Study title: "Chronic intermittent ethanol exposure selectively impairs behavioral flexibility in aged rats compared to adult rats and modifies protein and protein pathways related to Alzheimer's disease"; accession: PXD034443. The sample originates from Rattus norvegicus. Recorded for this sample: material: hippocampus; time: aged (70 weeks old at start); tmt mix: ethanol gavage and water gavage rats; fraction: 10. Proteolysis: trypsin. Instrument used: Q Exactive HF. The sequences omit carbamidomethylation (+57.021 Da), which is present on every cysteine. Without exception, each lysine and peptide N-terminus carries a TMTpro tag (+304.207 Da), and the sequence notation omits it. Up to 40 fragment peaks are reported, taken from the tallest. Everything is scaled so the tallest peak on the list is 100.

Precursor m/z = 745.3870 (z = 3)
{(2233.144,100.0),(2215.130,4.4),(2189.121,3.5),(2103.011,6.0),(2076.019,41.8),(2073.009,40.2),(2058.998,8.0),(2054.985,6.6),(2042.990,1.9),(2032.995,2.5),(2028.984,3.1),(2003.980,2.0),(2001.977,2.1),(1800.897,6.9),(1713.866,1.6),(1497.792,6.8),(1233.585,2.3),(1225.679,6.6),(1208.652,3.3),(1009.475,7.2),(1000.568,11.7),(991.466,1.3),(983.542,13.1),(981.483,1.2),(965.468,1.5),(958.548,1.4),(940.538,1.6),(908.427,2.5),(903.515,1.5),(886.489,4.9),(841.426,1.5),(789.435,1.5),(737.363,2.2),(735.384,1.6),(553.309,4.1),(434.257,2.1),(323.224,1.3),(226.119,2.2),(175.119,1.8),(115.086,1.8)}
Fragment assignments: y1 +R 175.119, y5 553.309, y8 +PPR 903.515, y9 +P 1000.568, y11 +PQ 1225.679, y15 1497.792, y17 +SE 1713.866, y18 +S 1800.897, b1 +E 434.257, b4 +SSE 737.363, b7 +GGG 908.427, b8 +T 1009.475, b14 2+ 841.426, y7-NH3 789.435, y8-NH3 886.489, y9-NH3 983.542, y11-NH3 1208.652, b8-H2O 991.466, a8 981.483
Possible identities:
1. ESSEGGGTPQPPPRPPSPR (firm)
Modifications: only the fixed ones | Precursor mass error: -0.9 ppm | Explained intensity: 26% | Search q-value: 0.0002 | Protein match: SH3 and multiple ankyrin repeat domains protein 1 (Shank1, Q9WV48) | Residues: 1370-1388 | Protein's organism: Rattus norvegicus | Measured neutral mass: 2233.139 Da